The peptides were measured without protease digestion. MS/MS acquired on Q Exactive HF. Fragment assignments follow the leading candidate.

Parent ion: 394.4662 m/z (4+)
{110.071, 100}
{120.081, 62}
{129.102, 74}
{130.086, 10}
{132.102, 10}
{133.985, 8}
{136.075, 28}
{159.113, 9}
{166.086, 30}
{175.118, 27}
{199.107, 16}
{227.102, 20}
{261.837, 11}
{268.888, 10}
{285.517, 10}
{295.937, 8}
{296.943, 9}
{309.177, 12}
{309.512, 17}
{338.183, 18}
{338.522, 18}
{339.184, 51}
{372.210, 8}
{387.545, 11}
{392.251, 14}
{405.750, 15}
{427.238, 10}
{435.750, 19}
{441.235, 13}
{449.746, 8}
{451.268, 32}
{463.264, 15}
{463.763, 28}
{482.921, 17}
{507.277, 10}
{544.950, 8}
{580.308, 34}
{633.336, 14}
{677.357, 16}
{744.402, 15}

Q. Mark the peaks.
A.
mz,ion
175.118,y1
338.183,y2
451.268,y3
580.308,y4
677.357,y5
339.184,y5²⁺
482.921,y11³⁺
449.746,b7²⁺
744.402,b6-NH3
372.210,b6-H2O²⁺
441.235,b7-NH3²⁺
199.107,internal-PE-CO
227.102,internal-PE
110.071,imm H
120.081,imm F
136.075,imm Y

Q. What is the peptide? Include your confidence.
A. KTRFLDHPEIYR 99%

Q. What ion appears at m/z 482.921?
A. The peak at m/z 482.921 belongs to y11³⁺, i.e. the last 11 residues (TRFLDHPEIYR), charge 3+.

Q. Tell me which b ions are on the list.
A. b7.

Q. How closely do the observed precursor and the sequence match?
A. Theoretical m/z = 394.4664, thus error = -0.5 ppm.

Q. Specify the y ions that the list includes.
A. y1, y2, y3, y4, y5 and y11.